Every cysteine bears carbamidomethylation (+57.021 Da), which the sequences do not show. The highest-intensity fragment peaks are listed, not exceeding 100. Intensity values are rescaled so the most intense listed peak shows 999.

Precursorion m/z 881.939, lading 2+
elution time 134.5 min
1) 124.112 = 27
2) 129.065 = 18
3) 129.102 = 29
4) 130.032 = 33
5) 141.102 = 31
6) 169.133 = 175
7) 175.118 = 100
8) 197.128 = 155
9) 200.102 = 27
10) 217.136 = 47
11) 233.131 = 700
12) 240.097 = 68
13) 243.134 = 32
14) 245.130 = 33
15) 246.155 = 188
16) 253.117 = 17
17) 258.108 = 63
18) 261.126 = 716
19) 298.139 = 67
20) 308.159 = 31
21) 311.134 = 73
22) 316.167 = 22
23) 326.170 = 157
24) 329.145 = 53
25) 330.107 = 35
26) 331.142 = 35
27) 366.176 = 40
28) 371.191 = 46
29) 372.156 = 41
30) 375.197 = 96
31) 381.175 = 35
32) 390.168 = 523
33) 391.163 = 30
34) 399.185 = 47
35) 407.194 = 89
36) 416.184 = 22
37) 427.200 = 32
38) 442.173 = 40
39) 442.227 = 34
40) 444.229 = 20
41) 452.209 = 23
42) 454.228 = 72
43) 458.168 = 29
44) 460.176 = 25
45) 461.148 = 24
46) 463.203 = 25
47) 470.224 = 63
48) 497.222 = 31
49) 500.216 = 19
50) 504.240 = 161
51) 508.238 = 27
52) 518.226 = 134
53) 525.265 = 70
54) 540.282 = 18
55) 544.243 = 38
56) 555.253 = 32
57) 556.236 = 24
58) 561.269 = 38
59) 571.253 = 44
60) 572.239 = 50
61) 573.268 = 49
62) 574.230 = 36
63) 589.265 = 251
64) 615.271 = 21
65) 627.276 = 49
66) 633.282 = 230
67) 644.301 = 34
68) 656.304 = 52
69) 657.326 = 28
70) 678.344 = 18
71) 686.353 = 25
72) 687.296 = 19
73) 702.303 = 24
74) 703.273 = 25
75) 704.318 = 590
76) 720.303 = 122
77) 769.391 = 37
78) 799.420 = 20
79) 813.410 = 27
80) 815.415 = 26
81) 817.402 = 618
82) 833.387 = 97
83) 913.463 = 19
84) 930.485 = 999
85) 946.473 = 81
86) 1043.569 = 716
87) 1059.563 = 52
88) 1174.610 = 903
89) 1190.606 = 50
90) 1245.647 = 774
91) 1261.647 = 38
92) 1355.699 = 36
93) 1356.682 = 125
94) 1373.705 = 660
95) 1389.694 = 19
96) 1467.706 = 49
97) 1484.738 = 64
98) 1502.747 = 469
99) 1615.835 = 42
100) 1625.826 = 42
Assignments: 175.12 [y1+], 197.13 [b2-CH4SO+], 200.10 [internal QA], 217.14 [internal MI-CO], 233.13 [a2+], 240.10 [internal EQ-H2O], 243.13 [internal LE], 245.13 [internal MI], 246.16 [y2+], 258.11 [internal EQ], 261.13 [b2+], 311.13 [internal EQA-H2O], 316.17 [internal AMI], 326.17 [b3-CH4SO+], 329.15 [internal EQA], 331.14 [internal QAM], 371.19 [internal LEQ], 372.16 [b3-H2O+], 375.20 [y3+], 390.17 [b3+], 442.23 [internal LEQA], 444.23 [internal QAMI], 454.23 [b4-CH4SO+], 500.22 [b4-H2O+], 504.24 [y4+], 518.23 [b4+], 525.27 [b5-CH4SO+], 561.27 [a5+], 571.25 [b5-H2O+], 572.24 [b5-NH3+], 589.27 [b5+], 615.27 [y5-H2O+], 633.28 [y5+], 656.30 [b6-CH4SO+], 678.34 [y12-H2O++], 687.30 [y6-NH3+], 703.27 [b6-NH3+], 704.32 [y6+], 720.30 [b6+], 769.39 [b7-CH4SO+], 799.42 [y14-H2O++], 817.40 [y7+], 833.39 [b7+], 913.46 [y8-NH3+], 930.49 [y8+], 946.47 [b8+], 1043.57 [y9+], 1059.56 [b9+], 1174.61 [y10+], 1245.65 [y11+], 1355.70 [y12-H2O+], 1356.68 [y12-NH3+], 1373.71 [y12+], 1484.74 [y13-H2O+], 1502.75 [y13+], 1615.84 [y14+]
Proposed peptide: M(+15.99)LEQAMILLAEEEAR
Assignment confidence: 0.99
Could also be: n/a
Modified residues: oxidation on M1
Formula: C74H127N19O26S2
Matched intensity: 87%
Bonds covered: 14 of 14
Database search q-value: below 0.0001
Protein: IP13321p (Dmel\CG15784, Q9W4C1)
Protein positions: 66-80
Species: Drosophila melanogaster
Observed mass: 1761.863 Da
Stretches of unproven order: none

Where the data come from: The sample analysed here came from Drosophila melanogaster. Sample conditions: material: whole larvae lysate; extract: anti-Myc immunoprecipitation. The proteins were cleaved with trypsin. Spectra were acquired on Q Exactive.